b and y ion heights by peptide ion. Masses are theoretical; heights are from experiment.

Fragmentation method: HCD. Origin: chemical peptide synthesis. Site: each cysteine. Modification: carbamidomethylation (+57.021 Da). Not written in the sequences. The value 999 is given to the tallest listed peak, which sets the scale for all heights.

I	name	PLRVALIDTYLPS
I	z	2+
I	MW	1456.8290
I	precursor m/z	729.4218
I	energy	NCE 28
#m/z (Th)  rel. int.  ion
203.103  999  y2
211.144  13  b2
316.187  73  y3
367.245  8  b3
382.263  4  b7(2+)
439.777  34  b8(2+)
466.314  3  b4
490.300  157  b9(2+)
537.351  9  b5
571.832  97  b10(2+)
628.374  21  b11(2+)
650.435  20  b6
676.900  7  b12(2+)
695.325  1  y6
763.519  36  b7
878.546  47  b8
979.594  68  b9
1142.657  173  b10
1255.741  486  b11

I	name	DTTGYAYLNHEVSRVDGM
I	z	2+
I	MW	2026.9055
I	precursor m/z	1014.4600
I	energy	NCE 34
#m/z (Th)  rel. int.  ion
217.082  308  b2
375.151  400  b4
538.214  272  b5
572.264  180  y10(2+)
577.276  159  y5
609.251  471  b6
664.308  460  y6
710.338  267  y12(2+)
745.856  297  y13(2+)
763.377  525  y7
772.315  180  b7
855.899  215  y15(2+)
892.419  729  y8
906.423  213  y16(2+)
1029.478  837  y9
1143.521  999  y10
1256.605  890  y11
1419.669  409  y12

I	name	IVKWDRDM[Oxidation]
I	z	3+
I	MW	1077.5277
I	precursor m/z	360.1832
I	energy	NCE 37
#m/z (Th)  rel. int.  ion
166.053  94  y1
281.080  44  y2
433.695  78  y6(2+)
437.181  119  y3
552.208  293  y4
738.288  999  y5
866.383  57  y6

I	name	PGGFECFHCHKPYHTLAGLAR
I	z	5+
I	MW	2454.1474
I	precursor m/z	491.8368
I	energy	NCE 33
#m/z (Th)  rel. int.  ion
155.081  78  b2
175.119  166  y1
212.103  80  b3
246.156  163  y2
359.171  70  b4
359.240  65  y3
416.262  492  y4
419.748  86  y8(2+)
453.190  130  b11(3+)
466.690  28  b8(2+)
487.299  999  y5
488.214  82  b5
501.280  40  y9(2+)
549.806  103  y10(2+)
554.288  56  y14(3+)
585.582  118  b14(3+)
600.383  192  y6
603.311  31  y15(3+)
619.265  111  b15(3+)
699.668  32  y17(3+)
701.430  116  y7
838.489  54  y8

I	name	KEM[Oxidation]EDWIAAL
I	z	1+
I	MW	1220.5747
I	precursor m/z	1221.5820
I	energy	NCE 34
#m/z (Th)  rel. int.  ion
258.145  139  b2
405.180  179  b3
534.223  339  b4
649.250  999  b5
835.329  812  b6
948.413  687  b7
1019.450  359  b8
1090.487  292  b9

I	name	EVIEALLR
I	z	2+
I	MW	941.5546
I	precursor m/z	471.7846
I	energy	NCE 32
#m/z (Th)  rel. int.  ion
175.119  290  y1
229.118  290  b2
288.203  174  y2
342.202  23  b3
357.729  39  y6(2+)
401.287  207  y3
601.367  999  y5
714.451  909  y6
813.519  23  y7

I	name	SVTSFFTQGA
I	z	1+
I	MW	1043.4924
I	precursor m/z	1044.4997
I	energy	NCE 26
#m/z (Th)  rel. int.  ion
275.135  781  y3
288.155  344  b3
376.183  999  y4
522.256  809  b5
523.251  963  y5
669.324  734  b6
770.372  802  b7
898.430  386  b8

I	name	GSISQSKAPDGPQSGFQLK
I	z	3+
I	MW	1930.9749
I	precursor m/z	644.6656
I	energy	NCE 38
#m/z (Th)  rel. int.  ion
145.061  183  b2
147.113  538  y1
258.145  153  b3
260.197  394  y2
345.177  230  b4
388.255  202  y3
452.748  122  y8(2+)
535.324  155  y4
560.267  33  b6
587.299  190  y11(2+)
592.345  481  y5
622.817  93  y12(2+)
679.377  925  y6
730.381  51  y14(2+)
759.400  224  b8
807.436  175  y7
837.926  51  y16(2+)
904.489  292  y8
961.510  692  y9
971.479  41  b10
1028.501  99  b11
1076.537  208  y10
1173.590  999  y11
1244.627  252  y12

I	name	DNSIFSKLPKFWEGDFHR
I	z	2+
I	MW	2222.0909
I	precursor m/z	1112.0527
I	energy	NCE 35
#m/z (Th)  rel. int.  ion
175.119  420  y1
230.077  462  b2
312.178  90  y2
317.109  771  b3
430.193  342  b4
459.246  639  y3
574.273  42  y4
577.262  138  b5
631.295  291  y5
659.820  92  y10(2+)
664.294  70  b6
716.362  21  y11(2+)
760.337  111  y6
780.410  59  y12(2+)
792.389  51  b7
823.926  81  y13(2+)
897.460  93  y14(2+)
905.473  440  b8
946.417  157  y7
954.002  22  y15(2+)
997.518  23  y16(2+)
1054.539  68  y17(2+)
1093.485  181  y8
1221.580  53  y9
1277.689  19  b11
1318.633  999  y10
1431.717  187  y11
1559.812  21  y12
1646.844  31  y13

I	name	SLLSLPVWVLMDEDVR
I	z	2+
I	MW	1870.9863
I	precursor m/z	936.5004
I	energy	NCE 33
#m/z (Th)  rel. int.  ion
175.119  125  y1
201.123  327  b2
274.187  299  y2
314.207  106  b3
389.214  45  y3
401.239  102  b4
518.257  109  y4
633.284  38  y5
764.324  63  y6
877.408  138  y7
976.477  134  y8
1162.556  175  y9
1261.625  49  y10
1358.677  999  y11
1471.761  67  y12
1558.793  100  y13

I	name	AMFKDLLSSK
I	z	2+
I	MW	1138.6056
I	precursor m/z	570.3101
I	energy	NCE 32
#m/z (Th)  rel. int.  ion
147.113  347  y1
203.085  512  b2
234.145  341  y2
321.177  454  y3
350.153  67  b3
395.737  133  y7(2+)
434.261  176  y4
469.271  999  y8(2+)
478.248  42  b4
534.792  523  y9(2+)
547.345  271  y5
593.275  149  b5
662.372  823  y6
706.359  120  b6
790.467  724  y7
819.443  101  b7
906.475  55  b8
937.535  956  y8
993.507  26  b9
1068.576  33  y9